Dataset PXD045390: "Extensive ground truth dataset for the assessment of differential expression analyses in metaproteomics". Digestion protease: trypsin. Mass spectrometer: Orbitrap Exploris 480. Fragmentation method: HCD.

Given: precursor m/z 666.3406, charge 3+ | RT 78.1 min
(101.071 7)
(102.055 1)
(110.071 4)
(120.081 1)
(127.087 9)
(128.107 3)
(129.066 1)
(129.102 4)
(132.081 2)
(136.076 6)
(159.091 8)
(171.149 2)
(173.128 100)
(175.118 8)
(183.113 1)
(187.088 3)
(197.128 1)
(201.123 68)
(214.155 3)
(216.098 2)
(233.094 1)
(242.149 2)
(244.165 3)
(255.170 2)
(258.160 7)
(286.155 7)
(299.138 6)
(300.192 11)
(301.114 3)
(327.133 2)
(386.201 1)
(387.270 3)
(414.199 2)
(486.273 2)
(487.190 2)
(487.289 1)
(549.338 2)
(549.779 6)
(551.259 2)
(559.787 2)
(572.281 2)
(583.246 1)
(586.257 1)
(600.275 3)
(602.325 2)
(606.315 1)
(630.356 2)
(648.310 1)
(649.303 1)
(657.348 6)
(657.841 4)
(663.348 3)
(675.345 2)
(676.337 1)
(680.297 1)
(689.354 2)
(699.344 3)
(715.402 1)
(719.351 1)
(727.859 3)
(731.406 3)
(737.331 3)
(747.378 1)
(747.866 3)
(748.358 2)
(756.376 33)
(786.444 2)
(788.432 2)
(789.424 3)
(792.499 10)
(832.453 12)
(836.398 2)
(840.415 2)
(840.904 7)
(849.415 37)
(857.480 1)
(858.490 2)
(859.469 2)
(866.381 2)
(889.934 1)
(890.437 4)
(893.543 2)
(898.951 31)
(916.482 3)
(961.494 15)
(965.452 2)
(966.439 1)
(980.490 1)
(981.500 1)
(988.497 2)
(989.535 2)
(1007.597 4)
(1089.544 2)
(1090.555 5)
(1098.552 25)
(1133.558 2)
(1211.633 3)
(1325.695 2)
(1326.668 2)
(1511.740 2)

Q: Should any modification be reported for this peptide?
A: No, none.

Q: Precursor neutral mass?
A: Neutral mass = 3 × (m/z − 1.00728) = 1996.000 Da.

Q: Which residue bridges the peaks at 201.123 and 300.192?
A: Difference 99.069, in line with valine (V) (residue mass 99.068).

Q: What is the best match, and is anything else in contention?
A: TVVWGENIHETTNEIVR
Est. probability: 99%

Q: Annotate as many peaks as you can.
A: 173.128 is a2, 201.123 is b2, 849.415 is y14^2, 756.376 is y13^2, 898.951 is y15^2, 1098.552 is y9, 961.494 is y8, 832.453 is y7, 300.192 is b3, 159.091 is Imm-W, 175.118 is y1, 840.904 is y14-NH3^2, 258.160 is internal-VW-CO, 286.155 is internal-VW, 549.779 is y9^2, 110.071 is Imm-H, 890.437 is y15-NH3^2, 301.114 is internal-GEN, 731.406 is y6, 747.866 is y13-NH3^2, 1211.633 is y10, 663.348 is y11^2, 387.270 is y3, 727.859 is y12^2, 1511.740 is y13, 840.415 is y14-H2O^2, 1325.695 is y11, 486.273 is b4, 487.190 is internal-WGEN, 630.356 is y5, 216.098 is internal-TN, 414.199 is internal-GENI, 719.351 is y12-NH3^2, 183.113 is b2-H2O, 889.934 is y15-H2O^2, 606.315 is y10^2, 102.055 is Imm-E, 747.378 is y13-H2O^2

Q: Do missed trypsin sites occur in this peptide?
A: Missed cleavages: none.

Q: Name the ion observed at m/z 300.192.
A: The ion observed at m/z 300.192 is b3. It represents the first 3 residues (TVV), charge 1+.

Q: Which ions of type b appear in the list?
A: b2, b3 and b4.